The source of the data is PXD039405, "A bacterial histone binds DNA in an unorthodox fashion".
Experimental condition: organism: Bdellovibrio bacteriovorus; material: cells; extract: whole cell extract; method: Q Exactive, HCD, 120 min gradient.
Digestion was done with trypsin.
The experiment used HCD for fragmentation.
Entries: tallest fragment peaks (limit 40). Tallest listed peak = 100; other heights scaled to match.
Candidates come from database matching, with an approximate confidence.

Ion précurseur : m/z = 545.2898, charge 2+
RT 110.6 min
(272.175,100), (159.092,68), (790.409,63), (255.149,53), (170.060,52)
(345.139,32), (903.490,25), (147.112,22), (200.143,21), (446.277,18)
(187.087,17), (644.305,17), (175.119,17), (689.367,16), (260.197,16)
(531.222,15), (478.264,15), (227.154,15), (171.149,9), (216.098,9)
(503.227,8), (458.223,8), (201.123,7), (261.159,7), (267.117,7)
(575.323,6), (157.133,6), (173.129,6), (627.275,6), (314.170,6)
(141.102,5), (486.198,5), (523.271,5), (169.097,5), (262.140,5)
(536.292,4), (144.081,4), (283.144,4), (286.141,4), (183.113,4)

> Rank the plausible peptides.
WITNEWIK - very strong, 99%

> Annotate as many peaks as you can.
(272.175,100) [a2], (159.092,68) [W immonium], (790.409,63) [y6], (255.149,53) [none], (170.060,52) [none]
(345.139,32) [internal TNE], (903.490,25) [y7], (147.112,22) [y1], (200.143,21) [none], (446.277,18) [y3]
(187.087,17) [none], (644.305,17) [b5], (175.119,17) [none], (689.367,16) [y5], (260.197,16) [y2]
(531.222,15) [internal TNEW], (478.264,15) [none], (227.154,15) [none], (171.149,9) [none], (216.098,9) [internal TN]
(503.227,8) [none], (458.223,8) [internal ITNE], (201.123,7) [none], (261.159,7) [none], (267.117,7) [none]
(575.323,6) [y4], (157.133,6) [none], (173.129,6) [none], (627.275,6) [b5-NH3], (314.170,6) [none]
(141.102,5) [none], (486.198,5) [none], (523.271,5) [none], (169.097,5) [none], (262.140,5) [none]
(536.292,4) [parent-H2O++], (144.081,4) [none], (283.144,4) [none], (286.141,4) [none], (183.113,4) [none]

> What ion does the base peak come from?
mz=272.175; ion=a2; description=the first 2 residues (WI), charge 1+, minus CO

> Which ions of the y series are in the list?
y1, y2, y3, y4, y5, y6 and y7.

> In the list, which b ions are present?
b5.

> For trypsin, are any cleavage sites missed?
None.